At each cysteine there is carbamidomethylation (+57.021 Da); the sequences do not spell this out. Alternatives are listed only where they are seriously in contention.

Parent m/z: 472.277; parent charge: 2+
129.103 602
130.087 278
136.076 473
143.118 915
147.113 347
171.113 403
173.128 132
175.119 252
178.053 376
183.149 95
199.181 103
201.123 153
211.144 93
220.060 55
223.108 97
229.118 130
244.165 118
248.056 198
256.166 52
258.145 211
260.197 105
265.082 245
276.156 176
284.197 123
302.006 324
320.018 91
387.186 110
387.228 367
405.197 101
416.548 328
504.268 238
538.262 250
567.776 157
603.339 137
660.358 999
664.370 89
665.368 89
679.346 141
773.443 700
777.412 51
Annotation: y1-H2O = 129.103; y1-NH3 = 130.087; a2 = 143.118; y1 = 147.113; b2 = 171.113; internal VE-CO = 201.123; internal VE = 229.118; internal GVV = 256.166; y2-H2O = 258.145; y2 = 276.156; b3 = 284.197; y3-H2O = 387.186; y7^2 = 387.228; y3 = 405.197; y4 = 504.268; y5 = 603.339; y6 = 660.358; y7 = 773.443
Proposed peptide: GIIGVVEEK (confident, 99%)
Calculated mass: 942.5386 Da
Share of listed intensity explained: 61%
Bond coverage: 7 of 8
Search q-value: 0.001
Neutral mass: 942.539 Da
Residues the ladder does not order: G1-I2

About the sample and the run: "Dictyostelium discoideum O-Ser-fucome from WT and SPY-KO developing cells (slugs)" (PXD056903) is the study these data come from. Material from Dictyostelium discoideum was analysed. Digested with trypsin. Fragment spectra were generated by HCD and measured on Q Exactive Plus.